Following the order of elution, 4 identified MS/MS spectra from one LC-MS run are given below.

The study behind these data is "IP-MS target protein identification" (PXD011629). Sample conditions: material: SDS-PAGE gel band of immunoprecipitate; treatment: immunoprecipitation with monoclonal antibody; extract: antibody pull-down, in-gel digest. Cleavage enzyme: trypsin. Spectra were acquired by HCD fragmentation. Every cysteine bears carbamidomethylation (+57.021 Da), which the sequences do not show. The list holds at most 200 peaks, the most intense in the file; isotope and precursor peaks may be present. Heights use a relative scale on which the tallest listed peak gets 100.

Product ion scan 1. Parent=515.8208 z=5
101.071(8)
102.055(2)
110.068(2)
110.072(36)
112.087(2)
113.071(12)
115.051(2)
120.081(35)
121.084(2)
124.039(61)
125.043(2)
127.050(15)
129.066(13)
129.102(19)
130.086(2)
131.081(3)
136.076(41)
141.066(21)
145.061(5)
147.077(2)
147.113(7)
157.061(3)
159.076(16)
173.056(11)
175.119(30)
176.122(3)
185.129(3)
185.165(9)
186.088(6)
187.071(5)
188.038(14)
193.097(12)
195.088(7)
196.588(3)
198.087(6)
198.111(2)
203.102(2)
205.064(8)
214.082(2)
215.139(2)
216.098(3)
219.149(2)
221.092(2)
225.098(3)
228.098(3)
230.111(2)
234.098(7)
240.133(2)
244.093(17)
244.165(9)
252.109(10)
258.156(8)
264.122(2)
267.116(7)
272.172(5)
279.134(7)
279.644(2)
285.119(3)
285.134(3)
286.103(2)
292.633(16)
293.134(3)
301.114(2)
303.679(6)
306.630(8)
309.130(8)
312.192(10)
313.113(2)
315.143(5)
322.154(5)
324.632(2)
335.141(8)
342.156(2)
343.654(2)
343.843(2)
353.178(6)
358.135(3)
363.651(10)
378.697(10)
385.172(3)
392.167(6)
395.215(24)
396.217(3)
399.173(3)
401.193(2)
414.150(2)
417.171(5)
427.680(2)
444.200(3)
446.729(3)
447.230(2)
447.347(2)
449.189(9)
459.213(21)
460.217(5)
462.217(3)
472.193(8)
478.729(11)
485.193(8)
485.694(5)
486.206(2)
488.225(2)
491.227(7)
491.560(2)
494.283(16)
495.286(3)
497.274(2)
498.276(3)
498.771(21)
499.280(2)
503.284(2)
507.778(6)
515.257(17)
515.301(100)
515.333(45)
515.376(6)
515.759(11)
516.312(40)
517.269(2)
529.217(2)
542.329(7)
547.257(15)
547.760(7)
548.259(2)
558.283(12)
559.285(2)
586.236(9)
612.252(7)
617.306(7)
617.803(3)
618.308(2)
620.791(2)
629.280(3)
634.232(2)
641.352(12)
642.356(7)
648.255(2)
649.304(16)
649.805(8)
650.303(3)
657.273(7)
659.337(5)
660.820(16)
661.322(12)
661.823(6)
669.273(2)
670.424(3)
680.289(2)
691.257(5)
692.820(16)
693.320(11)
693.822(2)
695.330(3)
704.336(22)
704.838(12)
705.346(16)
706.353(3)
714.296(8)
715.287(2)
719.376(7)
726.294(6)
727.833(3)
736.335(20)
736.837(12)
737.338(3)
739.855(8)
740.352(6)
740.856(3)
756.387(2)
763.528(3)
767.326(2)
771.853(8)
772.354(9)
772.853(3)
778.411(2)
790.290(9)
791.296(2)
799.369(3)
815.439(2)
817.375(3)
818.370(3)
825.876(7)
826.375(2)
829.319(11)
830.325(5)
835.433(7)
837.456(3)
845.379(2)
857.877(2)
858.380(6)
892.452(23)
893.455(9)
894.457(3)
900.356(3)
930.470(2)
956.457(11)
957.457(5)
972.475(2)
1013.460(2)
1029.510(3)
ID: GM[Oxidation]GGHGYGGAGDASSGFHGGHFVHM[Oxidation]R
Estimated confidence: 99%
Cleavages seen: 15 of 25 | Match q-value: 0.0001 | Protein match: Heterogeneous nuclear ribonucleoprotein H3 (HNRNPH3, P31942) | Taxon: Homo sapiens | Precursor neutral mass: 2574.068 Da
Identified fragments:
immonium H 110.072
immonium R-NH3 112.087
immonium F 120.081
immonium F+i 121.084
immonium Y 136.076
b2-CH4SO 141.066
y1 175.119
y1+i 176.122
int GGA 186.088
b3-CH4SO 198.087
y3-CH4SO(2+) 198.111
b2 205.064
y3(2+) 230.111
int AGD 244.093
int GGH 252.109
y2-CH4SO 258.156
y4(2+) 279.644
int GAGD 301.114
int GGHG 309.130
y2 322.154
int GFH 342.156
y5(2+) 353.178
b8-H2O(2+) 358.135
b5-CH4SO 392.167
y3-CH4SO 395.215
y3-CH4SO+i 396.217
y8-CH4SO(2+) 446.729
y8-CH4SO(2+)+i 447.230
b6-CH4SO 449.189
y3 459.213
y3+i 460.217
y12(3+) 462.217
y8(2+) 478.729
y13(3+) 491.227
y13(3+)+i 491.560
y4-CH4SO 494.283
y4-CH4SO+i 495.286
y9-CH4SO(2+) 515.257
y9(2+) 547.257
y9(2+)+i 547.760
y9(2+)+2i 548.259
y4 558.283
y4+i 559.285
b7-CH4SO 612.252
y11-CH4SO(2+) 617.306
y11-CH4SO(2+)+i 617.803
y11-CH4SO(2+)+2i 618.308
y10(2+) 620.791
y5-CH4SO 641.352
y5-CH4SO+i 642.356
y11(2+) 649.304
y11(2+)+i 649.805
y11(2+)+2i 650.303
y12-CH4SO(2+) 660.820
y12-CH4SO(2+)+i 661.322
y12-CH4SO(2+)+2i 661.823
b8-CH4SO 669.273
y12(2+) 692.820
y12(2+)+i 693.320
y12(2+)+2i 693.822
y13-CH4SO(2+) 704.336
y13-CH4SO(2+)+i 704.838
y13-CH4SO(2+)+2i 705.346
b9-CH4SO 726.294
y13(2+) 736.335
y13(2+)+i 736.837
y13(2+)+2i 737.338
y14-CH4SO(2+) 739.855
y14-CH4SO(2+)+i 740.352
y14-CH4SO(2+)+2i 740.856
y14(2+) 771.853
y14(2+)+i 772.354
y14(2+)+2i 772.853
y6-CH4SO 778.411
b9 790.290
b9+i 791.296
y16-CH4SO(2+) 825.876
y16-CH4SO(2+)+i 826.375
y7-CH4SO 835.433
y16(2+) 857.877
y8-CH4SO 892.452
y8-CH4SO+i 893.455
y8-CH4SO+2i 894.457
y8 956.457
y8+i 957.457
y9-CH4SO 1029.510

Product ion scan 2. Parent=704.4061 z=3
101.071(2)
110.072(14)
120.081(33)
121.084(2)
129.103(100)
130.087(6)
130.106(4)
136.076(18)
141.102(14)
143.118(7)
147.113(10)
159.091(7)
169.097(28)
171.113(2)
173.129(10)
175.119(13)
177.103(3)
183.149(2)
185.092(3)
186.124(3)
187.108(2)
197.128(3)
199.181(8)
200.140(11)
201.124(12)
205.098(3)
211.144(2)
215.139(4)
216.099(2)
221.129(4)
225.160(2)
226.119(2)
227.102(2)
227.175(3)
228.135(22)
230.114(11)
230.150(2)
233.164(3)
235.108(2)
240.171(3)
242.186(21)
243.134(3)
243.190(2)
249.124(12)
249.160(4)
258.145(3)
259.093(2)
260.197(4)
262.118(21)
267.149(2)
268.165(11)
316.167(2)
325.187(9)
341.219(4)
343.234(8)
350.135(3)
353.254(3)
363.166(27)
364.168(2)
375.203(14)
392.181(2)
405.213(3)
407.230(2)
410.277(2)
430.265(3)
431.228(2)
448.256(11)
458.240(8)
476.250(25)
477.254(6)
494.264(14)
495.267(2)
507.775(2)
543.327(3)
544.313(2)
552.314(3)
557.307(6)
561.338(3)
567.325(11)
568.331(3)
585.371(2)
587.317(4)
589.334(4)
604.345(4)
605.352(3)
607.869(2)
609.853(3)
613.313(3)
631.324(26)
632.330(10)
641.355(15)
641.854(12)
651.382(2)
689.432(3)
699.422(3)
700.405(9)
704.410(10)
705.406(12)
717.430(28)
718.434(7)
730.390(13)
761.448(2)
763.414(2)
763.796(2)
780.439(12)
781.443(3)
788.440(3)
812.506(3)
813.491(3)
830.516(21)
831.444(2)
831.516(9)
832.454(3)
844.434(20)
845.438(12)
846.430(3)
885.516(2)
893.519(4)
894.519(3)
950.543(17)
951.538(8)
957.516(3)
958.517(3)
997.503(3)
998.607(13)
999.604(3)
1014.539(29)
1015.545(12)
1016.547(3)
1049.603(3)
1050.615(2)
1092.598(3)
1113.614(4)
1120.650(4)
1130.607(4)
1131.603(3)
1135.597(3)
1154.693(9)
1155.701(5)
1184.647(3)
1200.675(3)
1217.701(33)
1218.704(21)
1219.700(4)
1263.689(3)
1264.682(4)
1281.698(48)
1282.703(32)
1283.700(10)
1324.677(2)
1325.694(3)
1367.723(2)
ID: LKTFNLIPAVGLNVHSM[Oxidation]LK
Estimated confidence: 99%
Cleavages seen: 16 of 18 | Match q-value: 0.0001 | Protein match: Large ribosomal subunit protein uL4m (MRPL4, Q9BYD3) | Taxon: Homo sapiens | Precursor neutral mass: 2110.196 Da
Identified fragments:
immonium H 110.072
immonium F 120.081
immonium F+i 121.084
y1-H2O 129.103
y1-NH3 130.087
y1-H2O+i 130.106
int PA-CO 141.102
int AV-CO 143.118
y1 147.113
int PA 169.097
int AV 171.113
int IP-CO 183.149
int LI-CO 199.181
int NL-CO 200.140
int IP 211.144
int TF-CO 221.129
b2-NH3 225.160
int LI 227.175
int NL 228.135
int KT 230.150
b2 242.186
b2+i 243.190
int TF 249.124
y2 260.197
int FN 262.118
int PAV 268.165
y5(2+) 316.167
int PAVG 325.187
int NLI 341.219
b3 343.234
int TFN 363.166
int TFN+i 364.168
int FNL 375.203
y3 407.230
y4-CH4SO 430.265
y4-H2O 476.250
y4-H2O+i 477.254
y4 494.264
y4+i 495.267
y9(2+) 507.775
int PAVGLN 552.314
y10(2+) 557.307
y5-CH4SO 567.325
y5-CH4SO+i 568.331
b5-NH3 587.317
b5 604.345
b5+i 605.352
y5-H2O 613.313
y5 631.324
y5+i 632.330
y12(2+) 641.355
y12(2+)+i 641.854
a6 689.432
b6-H2O 699.422
b6-NH3 700.405
precursor(3+) 704.410
b6 717.430
b6+i 718.434
y6 730.390
y7-CH4SO 780.439
y7-CH4SO+i 781.443
b7-H2O 812.506
b7-NH3 813.491
b7 830.516
b7+i 831.516
y7 844.434
y7+i 845.438
y8-CH4SO 893.519
y8-CH4SO+i 894.519
y9-CH4SO 950.543
y9-CH4SO+i 951.538
y8 957.516
y8+i 958.517
b9 998.607
b9+i 999.604
y9 1014.539
y9+i 1015.545
y9+2i 1016.547
y10 1113.614
y11-CH4SO 1120.650
b11 1154.693
b11+i 1155.701
y11 1184.647
y12-CH4SO 1217.701
y12-CH4SO+i 1218.704
y12-CH4SO+2i 1219.700
y12-H2O 1263.689
y12-NH3 1264.682
y12 1281.698
y12+i 1282.703
y12+2i 1283.700

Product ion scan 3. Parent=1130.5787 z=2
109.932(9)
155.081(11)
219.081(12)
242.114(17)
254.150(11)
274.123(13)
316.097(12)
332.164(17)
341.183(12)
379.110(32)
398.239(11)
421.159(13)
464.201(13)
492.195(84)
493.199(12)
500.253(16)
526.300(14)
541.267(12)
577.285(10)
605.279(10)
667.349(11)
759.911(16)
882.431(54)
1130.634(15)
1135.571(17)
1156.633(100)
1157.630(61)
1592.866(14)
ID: ICM[Oxidation]AIPAM[Oxidation]AIPPLIMDTLEK
Estimated confidence: 90%
Cleavages seen: 5 of 19 | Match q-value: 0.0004 | Protein match: Sideroflexin-3 (SFXN3, Q9BWM7) | Taxon: Homo sapiens | Precursor neutral mass: 2259.143 Da
Identified fragments:
int M[Oxidation]A 219.081
b2 274.123
int M[Oxidation]AI 332.164
int CM[Oxidation]A 379.110
b3 421.159
a4 464.201
b4 492.195
b4+i 493.199
int PAM[Oxidation]AI 500.253
a5 577.285
b5 605.279
int PPLIMD 667.349
y10 1156.633
y10+i 1157.630

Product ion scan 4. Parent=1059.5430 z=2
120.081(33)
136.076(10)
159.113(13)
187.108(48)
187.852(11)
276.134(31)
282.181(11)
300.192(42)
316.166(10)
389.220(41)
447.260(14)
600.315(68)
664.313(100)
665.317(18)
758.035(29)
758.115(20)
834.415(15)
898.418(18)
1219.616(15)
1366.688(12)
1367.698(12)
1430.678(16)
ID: SVLFQIFSQGISFPSWM[Oxidation]K
Estimated confidence: 90%
Cleavages seen: 6 of 17 | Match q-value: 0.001 | Protein match: Inactive ubiquitin thioesterase OTULINL (OTULINL, Q9NUU6) | Taxon: Homo sapiens | Precursor neutral mass: 2117.071 Da
Identified fragments:
immonium F 120.081
a2 159.113
b2 187.108
int FQ 276.134
b3-H2O 282.181
b3 300.192
int LFQ 389.220
b4 447.260
y5-CH4SO 600.315
y5 664.313
y5+i 665.317
y7-CH4SO 834.415
y7 898.418
y11-CH4SO 1219.616
y12-CH4SO 1366.688
y12-CH4SO+i 1367.698
y12 1430.678